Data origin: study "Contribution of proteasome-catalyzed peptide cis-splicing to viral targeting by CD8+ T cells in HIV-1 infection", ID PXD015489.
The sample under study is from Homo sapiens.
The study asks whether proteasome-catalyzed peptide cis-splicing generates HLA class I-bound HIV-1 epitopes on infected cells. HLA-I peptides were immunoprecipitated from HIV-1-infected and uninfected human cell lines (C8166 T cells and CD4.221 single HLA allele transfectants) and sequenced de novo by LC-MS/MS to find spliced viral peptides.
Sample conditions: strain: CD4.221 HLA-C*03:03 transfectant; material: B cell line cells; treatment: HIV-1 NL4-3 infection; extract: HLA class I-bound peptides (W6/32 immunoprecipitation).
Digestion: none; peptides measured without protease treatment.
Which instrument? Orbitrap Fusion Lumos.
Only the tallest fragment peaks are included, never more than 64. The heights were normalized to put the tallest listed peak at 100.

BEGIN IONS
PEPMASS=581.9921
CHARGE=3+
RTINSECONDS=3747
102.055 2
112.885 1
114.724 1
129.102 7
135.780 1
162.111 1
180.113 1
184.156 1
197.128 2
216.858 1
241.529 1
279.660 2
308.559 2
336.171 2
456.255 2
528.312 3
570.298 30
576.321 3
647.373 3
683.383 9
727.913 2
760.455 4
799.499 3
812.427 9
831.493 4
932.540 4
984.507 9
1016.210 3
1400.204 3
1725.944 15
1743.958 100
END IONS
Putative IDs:
* RDALNIETAIKTKGVD	very strong, 99%
Calculated monoisotopic mass: 1742.9527 Da | Error: +1.0 ppm | Explained intensity: 79% | Cleavages seen: 8 of 15
Fragment ions: {"y6": 647.373, "y7": 760.455, "y8": 831.493, "y9": 932.540, "b4": 456.255, "b5": 570.298, "b6": 683.383, "b7": 812.427, "b9": 984.507, "b13^2+": 727.913, "parent-17^3+": 576.321, "parent": 1743.958, "imm. E": 102.055}